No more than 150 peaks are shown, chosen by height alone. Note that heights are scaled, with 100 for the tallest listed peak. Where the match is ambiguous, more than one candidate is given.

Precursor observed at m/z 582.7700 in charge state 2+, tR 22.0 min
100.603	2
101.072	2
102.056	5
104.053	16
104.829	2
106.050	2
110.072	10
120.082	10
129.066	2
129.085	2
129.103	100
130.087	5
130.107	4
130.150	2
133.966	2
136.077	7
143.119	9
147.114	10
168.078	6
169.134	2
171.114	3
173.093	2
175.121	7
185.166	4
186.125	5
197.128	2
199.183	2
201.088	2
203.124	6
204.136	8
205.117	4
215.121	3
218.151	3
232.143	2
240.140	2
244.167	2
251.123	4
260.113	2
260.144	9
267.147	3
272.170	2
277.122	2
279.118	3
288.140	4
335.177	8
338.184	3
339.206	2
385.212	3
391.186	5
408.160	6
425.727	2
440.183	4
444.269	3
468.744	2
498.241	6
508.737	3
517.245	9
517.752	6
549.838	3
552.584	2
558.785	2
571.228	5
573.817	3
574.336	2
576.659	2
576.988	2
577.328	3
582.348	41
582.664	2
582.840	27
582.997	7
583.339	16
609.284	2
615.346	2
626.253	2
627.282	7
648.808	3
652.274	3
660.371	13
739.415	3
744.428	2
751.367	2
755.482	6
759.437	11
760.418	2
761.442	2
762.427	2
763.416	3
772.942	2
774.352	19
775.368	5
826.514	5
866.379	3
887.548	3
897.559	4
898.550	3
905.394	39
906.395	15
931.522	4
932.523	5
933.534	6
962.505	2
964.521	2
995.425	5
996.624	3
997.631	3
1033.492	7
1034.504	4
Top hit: MKMFEYMGK, 99%
Modifications: none; Theoretical neutral mass: 1163.5177 Da; Explained intensity: 47%; Bonds covered: 8 of 8; Measured neutral mass: 1163.525 Da; Order taken from the database: none
Matched peaks: 102.06: Imm-E, 104.05: Imm-M, 120.08: Imm-F, 129.10: y1-H2O, 130.09: y1-NH3, 130.11: y1-H2O 13C, 136.08: Imm-Y, 147.11: y1, 186.13: y2-H2O, 204.14: y2, 260.14: b2, 335.18: y3, 391.19: b3, 408.16: internal MFE, 440.18: internal FEY, 498.24: y4, 508.74: y8-NH3 2+, 517.25: y8 2+, 571.23: internal MFEY, 627.28: y5, 774.35: y6, 905.39: y7, 906.40: y7 13C, 1033.49: y8, 1034.50: y8 13C

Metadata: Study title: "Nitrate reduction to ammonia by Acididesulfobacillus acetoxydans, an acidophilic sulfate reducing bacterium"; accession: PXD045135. The sample was obtained from Acididesulfobacillus acetoxydans. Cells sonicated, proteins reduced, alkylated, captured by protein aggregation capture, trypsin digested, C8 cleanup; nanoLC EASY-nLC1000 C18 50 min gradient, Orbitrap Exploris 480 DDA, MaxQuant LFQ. Experimental condition: strain: DSM 29876; material: cells; medium: anoxic basal medium with glycerol and yeast extract; time: mid-exponential phase; treatment: sulfate as electron acceptor (20 mM sulfate). Digest: trypsin. Run on Orbitrap Exploris 480, fragmented with HCD.